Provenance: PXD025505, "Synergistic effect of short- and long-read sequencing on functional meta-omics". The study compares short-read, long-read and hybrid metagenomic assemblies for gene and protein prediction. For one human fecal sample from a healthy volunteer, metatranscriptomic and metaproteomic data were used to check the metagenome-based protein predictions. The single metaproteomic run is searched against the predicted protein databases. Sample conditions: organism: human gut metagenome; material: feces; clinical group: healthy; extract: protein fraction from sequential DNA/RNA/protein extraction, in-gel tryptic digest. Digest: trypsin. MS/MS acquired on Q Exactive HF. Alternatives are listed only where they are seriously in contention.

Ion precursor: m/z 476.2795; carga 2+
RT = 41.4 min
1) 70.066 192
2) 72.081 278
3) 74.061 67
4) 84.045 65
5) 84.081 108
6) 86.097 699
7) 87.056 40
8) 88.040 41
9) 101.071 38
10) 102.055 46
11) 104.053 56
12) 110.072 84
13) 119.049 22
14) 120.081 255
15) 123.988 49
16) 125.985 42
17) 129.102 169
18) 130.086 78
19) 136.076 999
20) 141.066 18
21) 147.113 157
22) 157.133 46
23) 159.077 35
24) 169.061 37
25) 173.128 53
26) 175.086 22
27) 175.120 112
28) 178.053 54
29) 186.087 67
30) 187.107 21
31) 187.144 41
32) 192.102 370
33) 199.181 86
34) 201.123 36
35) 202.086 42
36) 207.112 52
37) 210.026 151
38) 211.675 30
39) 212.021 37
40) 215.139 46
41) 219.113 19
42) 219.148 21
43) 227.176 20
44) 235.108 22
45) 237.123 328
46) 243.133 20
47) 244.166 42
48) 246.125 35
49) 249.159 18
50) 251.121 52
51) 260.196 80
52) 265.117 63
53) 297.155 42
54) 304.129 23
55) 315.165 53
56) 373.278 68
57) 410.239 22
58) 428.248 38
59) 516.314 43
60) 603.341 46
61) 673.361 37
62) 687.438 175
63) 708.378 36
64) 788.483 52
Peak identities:
ion	m/z
y1	147.113
y2	260.196
y3	373.278
y7	687.438
y8	788.483
b2	265.117
y1-H2O	129.102
y1-NH3	130.086
b3-H2O	304.129
a2	237.123
internal TG-H2O	141.066
internal TG	159.077
internal SV	187.107
internal LL-CO	199.181
internal LL	227.176
internal GASV	315.165
imm. V	72.081
imm. T	74.061
imm. K-NH3	84.081
imm. L/I	86.097
imm. Y	136.076
Candidate: YTGASVLLK
Certainty: confident
Monoisotopic mass: 950.5437 Da
Explained intensity: 58%
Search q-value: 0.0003
Neutral mass: 950.544 Da